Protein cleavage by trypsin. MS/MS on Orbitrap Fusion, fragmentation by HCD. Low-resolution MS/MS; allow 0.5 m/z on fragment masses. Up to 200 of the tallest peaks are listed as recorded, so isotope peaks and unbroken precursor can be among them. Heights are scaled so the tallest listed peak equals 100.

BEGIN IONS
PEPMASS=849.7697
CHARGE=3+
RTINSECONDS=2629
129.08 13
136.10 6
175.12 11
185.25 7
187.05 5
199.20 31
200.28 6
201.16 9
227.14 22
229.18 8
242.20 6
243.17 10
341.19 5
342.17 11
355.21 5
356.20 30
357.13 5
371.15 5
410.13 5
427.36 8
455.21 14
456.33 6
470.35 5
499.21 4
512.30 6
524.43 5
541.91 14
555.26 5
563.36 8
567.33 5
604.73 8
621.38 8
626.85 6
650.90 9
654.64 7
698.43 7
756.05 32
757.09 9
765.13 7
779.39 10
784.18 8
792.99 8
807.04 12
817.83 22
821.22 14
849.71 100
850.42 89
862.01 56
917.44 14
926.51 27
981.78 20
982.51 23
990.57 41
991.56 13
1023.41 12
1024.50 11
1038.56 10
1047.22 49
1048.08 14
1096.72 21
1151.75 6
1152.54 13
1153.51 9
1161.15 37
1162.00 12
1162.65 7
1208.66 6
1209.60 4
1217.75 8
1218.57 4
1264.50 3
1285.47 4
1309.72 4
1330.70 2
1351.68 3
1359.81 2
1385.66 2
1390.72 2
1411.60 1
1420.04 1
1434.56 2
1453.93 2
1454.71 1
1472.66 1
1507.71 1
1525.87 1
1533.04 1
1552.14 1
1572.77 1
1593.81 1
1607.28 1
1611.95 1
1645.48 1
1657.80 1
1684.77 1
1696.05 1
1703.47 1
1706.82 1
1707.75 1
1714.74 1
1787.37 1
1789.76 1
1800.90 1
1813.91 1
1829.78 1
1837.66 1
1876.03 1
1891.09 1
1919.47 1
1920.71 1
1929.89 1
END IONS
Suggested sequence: none found
Neutral mass: 2546.287 Da